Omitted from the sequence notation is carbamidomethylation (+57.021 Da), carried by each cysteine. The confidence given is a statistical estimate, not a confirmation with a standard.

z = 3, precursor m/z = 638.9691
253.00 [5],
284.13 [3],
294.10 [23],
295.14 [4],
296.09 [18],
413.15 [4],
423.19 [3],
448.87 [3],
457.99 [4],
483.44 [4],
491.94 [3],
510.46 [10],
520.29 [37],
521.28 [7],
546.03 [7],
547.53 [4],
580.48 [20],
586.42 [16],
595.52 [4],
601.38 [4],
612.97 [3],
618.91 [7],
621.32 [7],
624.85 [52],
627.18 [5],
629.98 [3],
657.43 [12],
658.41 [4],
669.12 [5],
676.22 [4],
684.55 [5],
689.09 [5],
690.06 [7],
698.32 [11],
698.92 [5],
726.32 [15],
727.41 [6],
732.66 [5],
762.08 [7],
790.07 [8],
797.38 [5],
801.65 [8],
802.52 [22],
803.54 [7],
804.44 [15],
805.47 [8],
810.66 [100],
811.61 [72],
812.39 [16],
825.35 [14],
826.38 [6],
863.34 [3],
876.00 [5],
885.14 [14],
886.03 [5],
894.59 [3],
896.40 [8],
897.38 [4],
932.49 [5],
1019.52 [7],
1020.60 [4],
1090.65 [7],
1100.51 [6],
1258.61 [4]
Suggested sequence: [Carbamyl]-DHPWFVASQFHPEFK [strong]
PTMs: carbamylation on the N-terminus
Mass error: +0.3 ppm
Intensity explained: 57%
Interpreted peaks: 294.10 (y2+); 423.19 (y3+); 520.29 (y4+); 657.43 (y5+); 804.44 (y6+); 932.49 (y7+); 1019.52 (y8+); 510.46 (y8++); 1090.65 (y9+); 595.52 (y10++); 762.08 (y12++); 810.66 (y13++); 296.09 (b2+); 726.32 (b5+); 825.35 (b6+); 413.15 (b6++); 896.40 (b7+); 448.87 (b7++); 1258.61 (b10+); 629.98 (b10++); 885.14 (b14++); 802.52 (b13-H2O++); 797.38 (a6+); 586.42 (y10-H2O++ or y14+++); 698.32 (b11++ or a5+); 521.28 (y4+ iso1); 658.41 (y5+ iso1); 727.41 (b5+ iso1); 805.47 (y6+ iso1); 826.38 (b6+ iso1); 897.38 (b7+ iso1); 1020.60 (y8+ iso1)

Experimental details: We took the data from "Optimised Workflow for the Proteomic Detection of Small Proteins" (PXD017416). Sample organism: Bacillus subtilis subsp. subtilis str. 168. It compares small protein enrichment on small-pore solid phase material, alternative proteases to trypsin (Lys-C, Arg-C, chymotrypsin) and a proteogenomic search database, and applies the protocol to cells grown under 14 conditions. Sample details: strain: 168 trp+; material: cells; extract: Lys-C digest; method: LTQ Orbitrap Elite, CID. The digestion used trypsin. The peptide ions were fragmented by CID. The fragment scans are low resolution (about ±0.5 m/z).